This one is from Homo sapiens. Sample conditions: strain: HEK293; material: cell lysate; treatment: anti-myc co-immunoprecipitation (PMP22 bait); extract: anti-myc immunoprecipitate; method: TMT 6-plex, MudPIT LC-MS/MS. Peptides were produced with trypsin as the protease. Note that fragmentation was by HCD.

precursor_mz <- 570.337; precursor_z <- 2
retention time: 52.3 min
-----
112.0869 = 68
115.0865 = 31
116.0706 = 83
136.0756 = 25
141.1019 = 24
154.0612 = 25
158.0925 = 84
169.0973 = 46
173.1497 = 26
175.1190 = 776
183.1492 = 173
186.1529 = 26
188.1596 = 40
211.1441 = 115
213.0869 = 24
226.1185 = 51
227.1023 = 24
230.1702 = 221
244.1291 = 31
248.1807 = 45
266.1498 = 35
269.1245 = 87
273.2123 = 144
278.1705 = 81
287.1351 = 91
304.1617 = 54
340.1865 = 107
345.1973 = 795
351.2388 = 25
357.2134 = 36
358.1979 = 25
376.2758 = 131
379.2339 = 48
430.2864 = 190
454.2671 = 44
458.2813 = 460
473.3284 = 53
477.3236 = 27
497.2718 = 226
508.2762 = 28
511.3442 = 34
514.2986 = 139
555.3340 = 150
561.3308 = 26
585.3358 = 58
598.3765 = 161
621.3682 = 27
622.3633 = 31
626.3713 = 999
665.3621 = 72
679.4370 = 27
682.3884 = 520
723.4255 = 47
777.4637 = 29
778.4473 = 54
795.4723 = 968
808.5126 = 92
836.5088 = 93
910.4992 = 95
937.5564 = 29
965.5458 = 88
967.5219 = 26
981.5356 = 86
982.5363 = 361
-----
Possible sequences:
* [TMT6plex]-DLPAPIER - confident
Formula: C48[13C]4H87N12[15N]O15
Explained intensity: 80%
Peaks accounted for:
* 112.0869 = imm R-NH3
* 141.1019 = internal PA-CO
* 158.0925 = y1-NH3
* 169.0973 = internal PA
* 175.1190 = y1
* 183.1492 = internal LP-CO
* 211.1441 = internal LP
* 230.1702 = intact tag
* 266.1498 = internal PAP
* 287.1351 = y2-NH3
* 304.1617 = y2
* 340.1865 = internal PIE
* 345.1973 = b1
* 379.2339 = internal LPAP
* 430.2864 = a2
* 458.2813 = b2
* 497.2718 = y4-NH3
* 508.2762 = internal PAPIE
* 514.2986 = y4
* 555.3340 = b3
* 561.3308 = p-H2O^2
* 585.3358 = y5
* 598.3765 = a4
* 626.3713 = b4
* 665.3621 = y6-NH3
* 682.3884 = y6
* 723.4255 = b5
* 777.4637 = y7-H2O
* 778.4473 = y7-NH3
* 795.4723 = y7
* 808.5126 = a6
* 836.5088 = b6
* 937.5564 = a7
* 965.5458 = b7